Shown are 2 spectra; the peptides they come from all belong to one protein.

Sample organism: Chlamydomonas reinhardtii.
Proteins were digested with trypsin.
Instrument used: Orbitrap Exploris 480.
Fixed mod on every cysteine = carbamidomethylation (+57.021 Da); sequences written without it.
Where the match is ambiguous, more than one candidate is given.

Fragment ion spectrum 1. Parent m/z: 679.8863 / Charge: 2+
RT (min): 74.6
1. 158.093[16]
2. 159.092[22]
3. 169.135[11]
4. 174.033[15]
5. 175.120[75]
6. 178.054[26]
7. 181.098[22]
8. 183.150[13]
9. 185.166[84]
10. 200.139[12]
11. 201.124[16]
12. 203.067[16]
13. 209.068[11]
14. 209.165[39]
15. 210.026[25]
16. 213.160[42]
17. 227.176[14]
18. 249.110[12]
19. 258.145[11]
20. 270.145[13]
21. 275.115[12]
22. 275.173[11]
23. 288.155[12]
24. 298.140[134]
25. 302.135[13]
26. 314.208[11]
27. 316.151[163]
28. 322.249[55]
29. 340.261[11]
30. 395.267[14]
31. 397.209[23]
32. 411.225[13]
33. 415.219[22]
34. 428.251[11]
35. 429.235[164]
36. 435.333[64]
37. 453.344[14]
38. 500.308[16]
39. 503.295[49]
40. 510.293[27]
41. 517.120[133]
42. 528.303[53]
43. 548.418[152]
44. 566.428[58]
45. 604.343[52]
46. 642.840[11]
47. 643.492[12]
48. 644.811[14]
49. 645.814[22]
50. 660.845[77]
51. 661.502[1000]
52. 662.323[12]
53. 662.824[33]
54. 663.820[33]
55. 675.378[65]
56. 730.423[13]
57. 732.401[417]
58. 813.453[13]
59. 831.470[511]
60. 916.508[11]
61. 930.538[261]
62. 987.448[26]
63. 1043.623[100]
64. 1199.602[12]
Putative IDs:
  N[Deamidated]SILVVGATGTLGR, 0.99
Assigned peaks: 158.093 [y1-NH3] | 175.120 [y1] | 185.166 [int. LV-CO] | 201.124 [int. SI] | 203.067 [b2] | 213.160 [int. LV] | 227.176 [int. IL] | 288.155 [a3] | 298.140 [b3-H2O] | 314.208 [int. SIL] | 316.151 [b3] | 411.225 [b4-H2O] | 429.235 [b4] | 500.308 [a5] | 503.295 [y5] | 510.293 [b5-H2O] | 528.303 [b5] | 604.343 [y6] | 675.378 [y7] | 732.401 [y8] | 813.453 [y9-H2O] | 831.470 [y9] | 930.538 [y10] | 1043.623 [y11]

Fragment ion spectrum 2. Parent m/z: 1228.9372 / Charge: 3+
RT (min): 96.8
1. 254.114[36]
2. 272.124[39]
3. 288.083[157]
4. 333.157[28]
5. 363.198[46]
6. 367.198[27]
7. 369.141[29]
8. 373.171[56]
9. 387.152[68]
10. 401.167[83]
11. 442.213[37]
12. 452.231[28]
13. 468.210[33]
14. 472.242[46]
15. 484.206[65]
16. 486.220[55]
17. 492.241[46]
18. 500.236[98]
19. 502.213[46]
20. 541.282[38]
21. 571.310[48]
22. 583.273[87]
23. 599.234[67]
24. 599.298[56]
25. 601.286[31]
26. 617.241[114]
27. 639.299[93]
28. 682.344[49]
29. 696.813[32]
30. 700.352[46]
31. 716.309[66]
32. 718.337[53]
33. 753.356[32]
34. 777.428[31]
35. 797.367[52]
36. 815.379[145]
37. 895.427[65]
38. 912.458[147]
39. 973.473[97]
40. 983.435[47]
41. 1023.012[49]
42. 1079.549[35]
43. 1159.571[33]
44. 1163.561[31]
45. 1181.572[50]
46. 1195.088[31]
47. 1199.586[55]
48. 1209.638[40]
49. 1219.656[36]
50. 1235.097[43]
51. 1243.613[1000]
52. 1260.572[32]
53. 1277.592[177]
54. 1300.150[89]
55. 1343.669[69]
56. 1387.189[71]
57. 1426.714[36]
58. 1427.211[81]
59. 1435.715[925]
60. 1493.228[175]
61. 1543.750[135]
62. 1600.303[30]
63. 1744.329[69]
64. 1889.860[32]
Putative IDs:
  VVN[Deamidated]GDLTDPSSIPACLVGVNAVIDCATARPEESTR, 0.90
Assigned peaks: 272.124 [int. VN[Deamidated]G] | 288.083 [int. N[Deamidated]GD] | 363.198 [y3] | 387.152 [int. VN[Deamidated]GD] | 401.167 [int. N[Deamidated]GDL] | 442.213 [int. IPAC] | 468.210 [b5-H2O] | 486.220 [b5] | 492.241 [y4] | 541.282 [int. PACLV] | 571.310 [a6] | 599.298 [b6] | 639.299 [y11++] | 682.344 [b7-H2O] | 696.813 [y12++] | 700.352 [b7] | 718.337 [y6] | 753.356 [y13++] | 797.367 [b8-H2O] | 815.379 [b8] | 895.427 [y16++] | 973.473 [y18++] | 1023.012 [y19++] | 1079.549 [y20++] | 1159.571 [y21++] | 1181.572 [b12-H2O] | 1195.088 [y22++] | 1199.586 [b12] | 1235.097 [y23-NH3++] | 1243.613 [y23++] | 1260.572 [y11-NH3] | 1277.592 [y11] | 1300.150 [y24++] | 1343.669 [y25++] | 1387.189 [y26++] | 1426.714 [y27-H2O++] | 1427.211 [y27-NH3++] | 1435.715 [y27++] | 1493.228 [y28++] | 1543.750 [y29++] | 1600.303 [y30++]

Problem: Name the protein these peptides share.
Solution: NmrA-like domain-containing protein (CHLRE_02g142146v5, A8JDK2).

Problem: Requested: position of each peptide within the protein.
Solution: NSILVVGATGTLGR (54-67), VVNGDLTDPSSIPACLVGVNAVIDCATARPEESTR (101-135).

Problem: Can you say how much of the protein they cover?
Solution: 49 of 372 residues, which is 13%.